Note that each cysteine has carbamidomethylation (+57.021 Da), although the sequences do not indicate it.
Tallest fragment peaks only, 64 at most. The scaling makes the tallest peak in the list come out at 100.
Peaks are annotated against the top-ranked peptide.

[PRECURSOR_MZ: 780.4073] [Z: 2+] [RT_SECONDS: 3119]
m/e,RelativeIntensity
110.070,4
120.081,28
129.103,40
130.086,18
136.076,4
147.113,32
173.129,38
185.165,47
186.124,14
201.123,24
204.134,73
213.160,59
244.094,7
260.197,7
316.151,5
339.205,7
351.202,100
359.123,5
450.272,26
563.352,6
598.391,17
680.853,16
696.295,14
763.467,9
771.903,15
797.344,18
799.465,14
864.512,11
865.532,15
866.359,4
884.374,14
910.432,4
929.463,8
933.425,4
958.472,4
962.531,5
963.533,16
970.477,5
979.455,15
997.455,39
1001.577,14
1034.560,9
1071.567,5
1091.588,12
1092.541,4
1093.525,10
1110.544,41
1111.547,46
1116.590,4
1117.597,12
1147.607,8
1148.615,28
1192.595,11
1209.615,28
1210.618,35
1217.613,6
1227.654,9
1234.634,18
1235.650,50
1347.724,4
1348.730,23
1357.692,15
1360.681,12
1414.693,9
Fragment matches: {"147.113": "y1", "204.134": "y2", "351.202": "y3", "450.272": "y4", "563.352": "y5", "763.467": "y7", "864.512": "y8", "1001.577": "y9", "1116.590": "y10", "201.123": "b2", "316.151": "b3", "696.295": "b6", "797.344": "b7", "884.374": "b8", "997.455": "b9", "1110.544": "b10", "1209.615": "b11", "129.103": "y1-H2O", "130.086": "y1-NH3", "186.124": "y2-H2O", "1227.654": "y11-NH3", "866.359": "b8-H2O", "979.455": "b9-H2O", "1092.541": "b10-H2O", "1093.525": "b10-NH3", "1192.595": "b11-NH3", "173.129": "a2", "771.903": "p-NH3(2+)", "185.165": "internal-LV-CO", "213.160": "internal-LV", "244.094": "internal-DQ", "110.070": "imm. H", "120.081": "imm. F", "1111.547": "b10 M+1", "1210.618": "b11 M+1"}
Possible identities:
- SLDQDHTSLLVFGK | 99%
Theoretical neutral mass: 1558.7991 Da
Precursor mass error: +0.6 ppm
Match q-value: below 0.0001
From protein: Alpha-mannosidase (SMACR_00353, A0A8S8ZHH8)
Position in protein: 481-494
Species: Sordaria macrospora
Neutral mass: 1558.800 Da

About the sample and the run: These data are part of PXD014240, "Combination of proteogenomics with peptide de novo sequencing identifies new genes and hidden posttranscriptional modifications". The sample is from Sordaria macrospora. Sample details: strain: R19027 (wild type); genotype: wild type; genome: PRJNA391581; material: mycelium; time: 7 days; medium: BMM liquid medium; method: trypsin digestion, pH 8. The proteins had been digested by trypsin.